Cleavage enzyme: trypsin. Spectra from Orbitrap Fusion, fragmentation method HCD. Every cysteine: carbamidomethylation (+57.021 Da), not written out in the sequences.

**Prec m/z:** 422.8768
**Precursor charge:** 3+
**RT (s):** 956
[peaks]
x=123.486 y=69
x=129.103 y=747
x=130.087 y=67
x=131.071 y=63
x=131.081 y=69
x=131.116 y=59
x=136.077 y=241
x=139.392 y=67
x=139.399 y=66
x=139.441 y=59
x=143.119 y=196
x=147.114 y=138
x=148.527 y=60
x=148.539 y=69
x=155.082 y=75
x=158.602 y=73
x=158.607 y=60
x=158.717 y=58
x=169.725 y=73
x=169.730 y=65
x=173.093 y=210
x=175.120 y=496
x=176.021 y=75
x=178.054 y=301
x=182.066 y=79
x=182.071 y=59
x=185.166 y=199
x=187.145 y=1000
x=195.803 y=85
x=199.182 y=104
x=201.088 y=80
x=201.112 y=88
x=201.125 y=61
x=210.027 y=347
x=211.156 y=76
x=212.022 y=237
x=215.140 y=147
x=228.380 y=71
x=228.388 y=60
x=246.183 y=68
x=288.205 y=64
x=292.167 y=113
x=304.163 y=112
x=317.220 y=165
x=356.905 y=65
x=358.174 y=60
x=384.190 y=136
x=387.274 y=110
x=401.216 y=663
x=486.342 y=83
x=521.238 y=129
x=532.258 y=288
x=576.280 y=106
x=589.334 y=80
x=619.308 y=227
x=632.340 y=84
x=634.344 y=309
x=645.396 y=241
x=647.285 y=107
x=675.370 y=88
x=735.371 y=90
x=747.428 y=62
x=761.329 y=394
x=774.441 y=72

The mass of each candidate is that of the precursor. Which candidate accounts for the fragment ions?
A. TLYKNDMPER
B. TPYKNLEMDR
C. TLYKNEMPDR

TLYKNDMPER (A). Count the b and y ions that match: 9 for A, 1 for B and 4 for C.

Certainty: 99%
Labelled peaks: 136.077 imm Y, 175.120 y1+, 187.145 a2+, 201.112 y3++, 215.140 b2+, 304.163 y2+, 358.174 internal KND, 384.190 y3-NH3+, 401.216 y3+, 521.238 internal YKND, 532.258 y4+, 647.285 y5+, 735.371 b6+, 761.329 y6+